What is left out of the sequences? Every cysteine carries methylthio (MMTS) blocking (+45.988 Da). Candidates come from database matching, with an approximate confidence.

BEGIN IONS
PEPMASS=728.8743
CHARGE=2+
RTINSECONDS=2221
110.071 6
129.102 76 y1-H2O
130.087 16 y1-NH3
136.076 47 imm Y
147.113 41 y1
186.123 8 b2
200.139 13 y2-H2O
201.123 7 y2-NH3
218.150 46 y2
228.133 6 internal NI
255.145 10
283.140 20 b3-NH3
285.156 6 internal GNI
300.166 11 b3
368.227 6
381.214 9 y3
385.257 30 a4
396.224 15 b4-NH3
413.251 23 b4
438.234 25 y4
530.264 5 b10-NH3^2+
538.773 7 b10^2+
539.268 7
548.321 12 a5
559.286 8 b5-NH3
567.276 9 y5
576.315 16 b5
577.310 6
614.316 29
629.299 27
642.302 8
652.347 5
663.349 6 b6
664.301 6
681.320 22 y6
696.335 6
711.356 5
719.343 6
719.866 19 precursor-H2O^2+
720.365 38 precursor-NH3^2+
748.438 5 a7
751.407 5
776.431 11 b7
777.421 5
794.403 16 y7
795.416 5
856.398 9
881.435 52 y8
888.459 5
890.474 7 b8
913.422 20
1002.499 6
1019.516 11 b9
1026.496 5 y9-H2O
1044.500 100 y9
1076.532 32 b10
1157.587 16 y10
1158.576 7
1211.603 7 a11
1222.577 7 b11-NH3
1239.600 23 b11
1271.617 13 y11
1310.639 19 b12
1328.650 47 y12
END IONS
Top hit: KGNIYSINEGYAK
Probability: 99%
Chemical formula: C65H101N17O21
Calculated monoisotopic mass: 1455.7358 Da
Explained intensity: 83%
Backbone bonds with an ion: 12 of 12
Organism: Rattus norvegicus
Neutral mass: 1455.734 Da
Stretches of unproven order: none

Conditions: Sample organism: Rattus norvegicus. The study asks how a spontaneous nonsense mutation in the Tuft1 gene, found in the BXH6 recombinant inbred rat strain, affects glucose and lipid metabolism. Liver proteomes of four wild-type and four Tuft1 mutant BXH6 rats were compared by label-free DDA proteomics. The digestion used trypsin. The spectra come from Orbitrap Exploris 480, and fragmentation was by HCD.